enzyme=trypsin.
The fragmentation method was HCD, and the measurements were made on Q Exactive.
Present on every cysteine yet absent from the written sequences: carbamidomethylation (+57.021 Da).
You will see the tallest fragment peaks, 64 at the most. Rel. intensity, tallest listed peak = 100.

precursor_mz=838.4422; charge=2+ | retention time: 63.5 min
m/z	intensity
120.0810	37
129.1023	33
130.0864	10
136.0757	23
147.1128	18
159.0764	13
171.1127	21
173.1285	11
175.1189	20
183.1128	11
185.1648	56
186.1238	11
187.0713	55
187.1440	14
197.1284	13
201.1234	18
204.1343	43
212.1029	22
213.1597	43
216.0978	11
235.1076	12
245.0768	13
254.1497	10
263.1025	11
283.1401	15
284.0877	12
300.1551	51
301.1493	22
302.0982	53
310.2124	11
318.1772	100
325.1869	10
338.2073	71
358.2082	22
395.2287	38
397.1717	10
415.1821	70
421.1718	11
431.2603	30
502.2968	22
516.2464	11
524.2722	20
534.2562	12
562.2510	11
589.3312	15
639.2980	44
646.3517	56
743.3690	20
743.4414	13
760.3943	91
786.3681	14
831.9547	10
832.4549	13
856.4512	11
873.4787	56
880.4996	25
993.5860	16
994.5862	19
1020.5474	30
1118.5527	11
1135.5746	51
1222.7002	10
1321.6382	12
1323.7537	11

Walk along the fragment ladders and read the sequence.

The precursor's neutral mass is 1674.870 Da, given m/z 838.4422 and charge 2+.

We read the y series from the C-terminus, starting from water plus a proton (19.018):
y1 147.1128: +128.0950 = K
y2 204.1343: +57.0215 = G
y3 318.1772: +114.0429 = N
y4 431.2603: +113.0831 = L/I
y5 502.2968: +71.0365 = A
y6 589.3312: +87.0344 = S
y7 646.3517: +57.0205 = G
y8 760.3943: +114.0426 = N
y9 873.4787: +113.0844 = L/I
y10 1020.5474: +147.0687 = F
y11 1135.5746: +115.0272 = D
y(n) 1321.6382: +186.0636 = a gap, perhaps W, or A + D, or E + G
Going from the last y ion to the whole peptide (MH+): 354.24 = a stretch of undetermined residues

From these steps alone: <gap 354.24><gap 186.0636>DFLNGSALNGK. I and L are not distinguished.

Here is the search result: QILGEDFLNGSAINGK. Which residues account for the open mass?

The gap of 354.24 is QIL, calculated 354.227.
The gap of 186.0636 is GE, calculated 186.064.
Its calculated mass is 1674.858 Da, and the precursor gives 1674.870.

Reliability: 99%
Identified fragments: 318.1772 (y3), 760.3943 (y8), 338.2073 (b3-NH3), 415.1821 (internal LGED), 873.4787 (y9), 646.3517 (y7), 187.0713 (internal GE), 302.0982 (internal GED), 300.1551 (internal LGE), 1135.5746 (y11), 639.2980 (b6-NH3), 204.1343 (y2), 395.2287 (b4-NH3), 120.0810 (imm(F)), 129.1023 (y1-H2O), 1020.5474 (y10), 431.2603 (y4), 301.1493 (y3-NH3), 502.2968 (y5), 171.1127 (internal LG), 524.2722 (b5-NH3), 743.3690 (y8-NH3), 147.1128 (y1), 589.3312 (y6), 786.3681 (b7-NH3), 159.0764 (internal SA), 245.0768 (internal ED), 235.1076 (internal DF-CO), 1321.6382 (y13), 284.0877 (internal GED-H2O), 216.0978 (internal GSA), 1118.5527 (y11-NH3), 263.1025 (internal DF), 186.1238 (y2-H2O), 856.4512 (y9-NH3), 130.0864 (y1-NH3)